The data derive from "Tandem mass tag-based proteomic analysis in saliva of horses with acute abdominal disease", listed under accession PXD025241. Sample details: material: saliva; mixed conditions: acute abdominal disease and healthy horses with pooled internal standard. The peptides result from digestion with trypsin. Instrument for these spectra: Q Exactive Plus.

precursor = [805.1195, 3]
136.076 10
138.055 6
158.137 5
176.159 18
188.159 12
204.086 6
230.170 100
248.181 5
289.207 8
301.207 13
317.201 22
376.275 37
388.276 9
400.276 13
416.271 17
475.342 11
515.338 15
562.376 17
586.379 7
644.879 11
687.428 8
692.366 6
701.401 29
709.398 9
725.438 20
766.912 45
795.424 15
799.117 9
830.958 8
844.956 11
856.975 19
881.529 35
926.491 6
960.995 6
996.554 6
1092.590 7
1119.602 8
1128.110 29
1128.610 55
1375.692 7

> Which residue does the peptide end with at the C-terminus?
Lysine [K].

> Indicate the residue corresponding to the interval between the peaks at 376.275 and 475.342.
gap=99.067; residue=valine (V); residue mass=99.068

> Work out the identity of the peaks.
376.275	y1 +K(+229.16)
475.342	y2 +V
562.376	y3 +S
725.438	y4 +Y
881.529	y6 +GV
996.554	y7 +D
856.975	y11^2+
317.201	b1 +(+229.16)-S
416.271	b2 +V
515.338	b3 +V
586.379	b4 +A
701.401	b5 +D
644.879	b8^2+ +K(+229.16)TE
709.398	b9^2+ +E
766.912	b10^2+ +D
795.424	b11^2+ +G
844.956	b12^2+ +V
926.491	b13^2+ +Y
960.995	b14-18^2+
289.207	a1
388.276	a2
799.117	parent-18^3+
136.076	imm. Y
230.170	cleaved tag

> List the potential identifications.
(+229.16)-SVVADK(+229.16)TEEDGVYSVK(+229.16) [very strong, 99%]

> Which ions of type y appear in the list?
y1, y2, y3, y4, y6, y7 and y11.

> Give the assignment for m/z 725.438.
The peak at m/z 725.438 belongs to y4, i.e. the last 4 residues (YSVK), charge 1+.

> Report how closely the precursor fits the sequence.
Error in ppm: +0.4 (calculated m/z 805.1192).

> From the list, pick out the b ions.
b1, b2, b3, b4, b5, b8, b9, b10, b11, b12 and b13.